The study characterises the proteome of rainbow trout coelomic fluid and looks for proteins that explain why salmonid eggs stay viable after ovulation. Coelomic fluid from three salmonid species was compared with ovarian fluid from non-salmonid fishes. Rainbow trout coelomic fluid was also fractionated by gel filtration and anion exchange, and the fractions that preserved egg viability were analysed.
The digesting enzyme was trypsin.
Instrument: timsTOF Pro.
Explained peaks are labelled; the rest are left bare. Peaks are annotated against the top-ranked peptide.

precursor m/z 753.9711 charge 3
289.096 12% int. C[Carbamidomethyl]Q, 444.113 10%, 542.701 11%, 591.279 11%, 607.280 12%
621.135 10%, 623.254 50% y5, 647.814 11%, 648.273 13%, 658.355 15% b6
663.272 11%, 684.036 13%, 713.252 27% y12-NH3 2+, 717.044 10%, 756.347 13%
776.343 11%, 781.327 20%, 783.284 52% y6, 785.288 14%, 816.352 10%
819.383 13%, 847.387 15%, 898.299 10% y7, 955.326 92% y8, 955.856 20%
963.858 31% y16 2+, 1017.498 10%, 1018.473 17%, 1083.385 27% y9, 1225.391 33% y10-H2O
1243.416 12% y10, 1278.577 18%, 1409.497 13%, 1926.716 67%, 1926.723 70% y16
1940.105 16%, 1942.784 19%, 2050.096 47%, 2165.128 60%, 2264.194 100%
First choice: AVYPNLC[Carbamidomethyl]QAC[Carbamidomethyl]QGDC[Carbamidomethyl]SC[Carbamidomethyl]SNR 0.90
Chemical formula: C87H138N30O33S4
Calculated monoisotopic mass: 2258.8925 Da
Explained intensity: 42%
Bonds covered: 8 of 18
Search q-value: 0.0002
From protein: Serotransferrin (LOC113115492, A0A6P6R004)
Precursor neutral mass: 2258.891 Da